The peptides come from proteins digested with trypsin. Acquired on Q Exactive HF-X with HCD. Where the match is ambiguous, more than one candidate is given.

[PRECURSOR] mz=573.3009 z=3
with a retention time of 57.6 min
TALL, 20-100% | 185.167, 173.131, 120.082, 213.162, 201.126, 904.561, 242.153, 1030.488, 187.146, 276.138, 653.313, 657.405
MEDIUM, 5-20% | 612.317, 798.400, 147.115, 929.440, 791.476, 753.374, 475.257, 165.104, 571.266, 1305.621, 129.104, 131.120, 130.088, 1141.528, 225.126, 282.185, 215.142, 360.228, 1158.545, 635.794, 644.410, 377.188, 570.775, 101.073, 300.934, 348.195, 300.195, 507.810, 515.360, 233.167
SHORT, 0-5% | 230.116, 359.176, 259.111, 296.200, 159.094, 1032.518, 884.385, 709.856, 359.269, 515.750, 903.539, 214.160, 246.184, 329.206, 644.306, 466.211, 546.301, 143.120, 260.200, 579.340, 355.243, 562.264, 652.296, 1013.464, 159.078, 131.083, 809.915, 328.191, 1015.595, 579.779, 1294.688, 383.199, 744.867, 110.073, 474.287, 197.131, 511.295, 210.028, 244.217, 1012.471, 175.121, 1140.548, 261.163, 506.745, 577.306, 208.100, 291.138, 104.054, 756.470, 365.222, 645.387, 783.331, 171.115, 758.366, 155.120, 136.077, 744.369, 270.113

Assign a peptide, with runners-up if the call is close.
VLSIFQTMWHDNVK
Match probability: 99%

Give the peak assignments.
a(2) (185.167) | internal LS-CO (173.131) | imm(F) (120.082) | b(2) (213.162) | internal LS (201.126) | y(8) (1030.488) | internal FQ (276.138) | y(10)^2 (653.313) | y(5) (612.317) | y(6) (798.400) | y(1) (147.115) | y(7) (929.440) | y(12)^2 (753.374) | y(4) (475.257) | y(9)-NH3^2 (571.266) | y(10) (1305.621) | y(1)-H2O (129.104) | y(1)-NH3 (130.088) | y(9)-NH3 (1141.528) | b(3)-H2O (282.185) | y(3) (360.228) | y(9) (1158.545) | internal FQT (377.188) | y(9)-H2O^2 (570.775) | imm(Q) (101.073) | internal SIF (348.195) | b(3) (300.195) | internal IF-CO (233.167) | internal QT (230.116) | internal FQT-H2O (359.176) | imm(W) (159.094) | y(11)^2 (709.856) | y(8)^2 (515.750) | y(2) (246.184) | y(10)-H2O^2 (644.306) | internal HDNV (466.211) | y(8)-NH3 (1013.464) | y(13)^2 (809.915) | y(9)^2 (579.779) | y(12)-H2O^2+i (744.867) | imm(H) (110.073) | y(8)-H2O (1012.471) | y(9)-H2O (1140.548) | internal IF (261.163) | y(8)-H2O^2 (506.745) | imm(M) (104.054) | y(12)-H2O^2 (744.369)

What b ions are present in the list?
b2 and b3.